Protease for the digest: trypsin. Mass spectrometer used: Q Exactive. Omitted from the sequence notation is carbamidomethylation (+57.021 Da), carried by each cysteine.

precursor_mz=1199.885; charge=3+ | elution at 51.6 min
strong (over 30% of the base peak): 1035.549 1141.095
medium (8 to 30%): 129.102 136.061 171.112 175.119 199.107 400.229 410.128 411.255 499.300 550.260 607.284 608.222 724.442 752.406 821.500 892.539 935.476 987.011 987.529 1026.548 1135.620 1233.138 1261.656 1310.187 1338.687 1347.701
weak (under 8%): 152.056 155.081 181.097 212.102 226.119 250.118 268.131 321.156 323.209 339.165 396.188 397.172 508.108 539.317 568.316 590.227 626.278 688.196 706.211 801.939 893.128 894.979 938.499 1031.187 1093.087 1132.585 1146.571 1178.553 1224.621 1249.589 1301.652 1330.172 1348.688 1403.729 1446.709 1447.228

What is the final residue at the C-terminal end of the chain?
R = arginine.

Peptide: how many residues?
Number of residues: 33.

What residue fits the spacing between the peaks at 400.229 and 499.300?
Taking the difference yields 99.071, in agreement with valine (V), residue mass 99.068.

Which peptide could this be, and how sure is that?
[Gln->pyro-Glu]-QNS[Phospho]DPTSEGPGPSPNPPSWVRPDNEAPPKVPQR - 0.98

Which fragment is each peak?
* 155.081 = internal-GP
* 171.112 = internal-PT-28
* 175.119 = y1
* 181.097 = internal-PT-18
* 199.107 = internal-PT
* 212.102 = internal-PN
* 226.119 = internal-PQ
* 323.209 = internal-PPK
* 339.165 = internal-PGPS
* 396.188 = internal-PSPN
* 400.229 = y3
* 410.128 = b4-98
* 411.255 = y7^2
* 499.300 = y4
* 508.108 = b4
* 550.260 = internal-PGPSPN
* 568.316 = y10^2
* 688.196 = b6-18
* 706.211 = b6
* 724.442 = y6
* 752.406 = y13^2
* 801.939 = y14^2
* 821.500 = y7
* 892.539 = y8
* 894.979 = y15^2
* 938.499 = y16^2
* 1026.548 = y18-18^2
* 1035.549 = y18^2
* 1132.585 = y20-17^2
* 1135.620 = y10
* 1141.095 = y20^2
* 1224.621 = y22-17^2
* 1233.138 = y22^2
* 1261.656 = y23^2
* 1301.652 = y24-17^2
* 1310.187 = y24^2
* 1330.172 = y25-17^2
* 1338.687 = y25^2
* 1347.701 = y12

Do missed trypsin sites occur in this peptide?
Yes; the enzyme missed 1, after K29.

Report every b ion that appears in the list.
b4 and b6.

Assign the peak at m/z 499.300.
The ion y4 accounts for m/z 499.300: the last 4 residues (VPQR), charge 1+.

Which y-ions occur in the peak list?
y1, y3, y4, y6, y7, y8, y10, y12, y13, y14, y15, y16, y18, y20, y22, y23, y24 and y25.